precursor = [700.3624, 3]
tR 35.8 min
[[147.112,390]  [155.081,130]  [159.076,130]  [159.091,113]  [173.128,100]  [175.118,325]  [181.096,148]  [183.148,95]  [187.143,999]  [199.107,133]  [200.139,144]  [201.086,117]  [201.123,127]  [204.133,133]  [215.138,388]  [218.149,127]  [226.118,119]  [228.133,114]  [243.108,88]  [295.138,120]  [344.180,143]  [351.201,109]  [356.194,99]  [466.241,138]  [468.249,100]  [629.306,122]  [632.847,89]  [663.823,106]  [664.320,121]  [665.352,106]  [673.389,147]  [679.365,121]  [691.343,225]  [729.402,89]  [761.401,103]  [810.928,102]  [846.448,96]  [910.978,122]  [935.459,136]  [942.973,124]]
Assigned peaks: y1 147.112, y2 218.149, y8^2+ 468.249, y13^2+ 761.401, y16^2+ 942.973, b2 215.138, b3 344.180, y2-H2O 200.139, y2-NH3 201.123, y13-CH4SO^2+ 729.402, a2 187.143
Putative IDs:
1) TLEAYKETIDTM[+15.9949]RAELAK	90%
Calculated monoisotopic mass: 2098.0616 Da
Share of listed intensity explained: 42%
Bonds covered: 6 of 17
Neutral mass: 2098.065 Da
Order not fixed by the main ion series: T1-L2, A4-Y5, K6-D10, T11-L16

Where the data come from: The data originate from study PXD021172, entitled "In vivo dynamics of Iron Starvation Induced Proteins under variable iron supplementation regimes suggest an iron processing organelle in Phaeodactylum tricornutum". Sample from Phaeodactylum tricornutum. Conditions of this sample: material: cells. Enzyme: trypsin. The instrument used was Q Exactive Plus.